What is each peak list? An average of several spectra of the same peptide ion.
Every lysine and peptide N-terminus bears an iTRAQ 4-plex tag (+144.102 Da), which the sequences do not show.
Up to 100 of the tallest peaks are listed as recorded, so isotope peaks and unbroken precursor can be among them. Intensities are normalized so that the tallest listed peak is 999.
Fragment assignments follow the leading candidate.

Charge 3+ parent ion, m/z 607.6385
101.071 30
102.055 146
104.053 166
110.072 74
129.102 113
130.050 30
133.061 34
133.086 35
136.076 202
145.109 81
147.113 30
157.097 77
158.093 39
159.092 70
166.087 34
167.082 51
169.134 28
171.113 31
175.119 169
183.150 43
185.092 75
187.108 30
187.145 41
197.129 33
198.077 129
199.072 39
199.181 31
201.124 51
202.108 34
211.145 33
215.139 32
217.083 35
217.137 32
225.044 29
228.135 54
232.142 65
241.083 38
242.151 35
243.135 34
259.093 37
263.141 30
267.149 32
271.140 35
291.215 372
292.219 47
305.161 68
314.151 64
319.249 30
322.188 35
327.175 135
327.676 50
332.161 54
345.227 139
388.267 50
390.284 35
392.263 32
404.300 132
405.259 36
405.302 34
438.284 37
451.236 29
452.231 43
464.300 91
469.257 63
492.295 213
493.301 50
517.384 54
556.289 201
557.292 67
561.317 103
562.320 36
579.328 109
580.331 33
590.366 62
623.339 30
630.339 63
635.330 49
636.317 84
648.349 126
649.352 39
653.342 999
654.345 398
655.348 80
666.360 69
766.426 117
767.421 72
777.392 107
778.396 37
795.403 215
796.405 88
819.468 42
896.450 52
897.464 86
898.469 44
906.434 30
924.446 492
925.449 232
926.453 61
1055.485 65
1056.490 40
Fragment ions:
y1: 175.119
y2: 322.188
y3: 469.257
y4: 556.289
y5: 653.342
y5^2+: 327.175
y6: 766.426
y7: 897.464
b1: 232.142
b2: 345.227
b3: 492.295
b4: 579.328
b5: 666.360
b6: 795.403
b7: 924.446
b8: 1055.485
y1-17: 158.093
y2-17: 305.161
y3-17: 452.231
y5-18: 635.330
y5-17: 636.317
b4-18: 561.317
b5-18: 648.349
b6-18: 777.392
b7-18: 906.434
a3: 464.300
a7: 896.450
internal PS-28: 157.097
internal PS-18: 167.082
internal LP-28: 183.150
internal PS: 185.092
internal SE-18: 199.072
internal LP: 211.145
internal SE: 217.083
internal EE-18: 241.083
internal EE: 259.093
internal PSF-18: 314.151
internal PSF: 332.161
imm E: 102.055
imm M: 104.053
intact tag: 145.109
y5^2+ isotope: 327.676
b3 isotope: 493.301
y4 isotope: 557.292
b4-18 isotope: 562.320
b4 isotope: 580.331
b5-18 isotope: 649.352
y5 isotope: 654.345
y5 2nd isotope: 655.348
y6 isotope: 767.421
b6-18 isotope: 778.396
b6 isotope: 796.405
y7 isotope: 898.469
b7 isotope: 925.449
b7 2nd isotope: 926.453
b8 isotope: 1056.490
Peptide matches: {"SLFSSEEMLPSFFR": "secure"}
Modified residues: only the fixed ones; Formula: C81[13C]3H125N18[15N]O24S; Share of listed intensity explained: 72%; Cleavages seen: 13 of 13; Residues the ladder does not order: none

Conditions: The sample was obtained from Plasmodium falciparum. The experiment used HCD for fragmentation.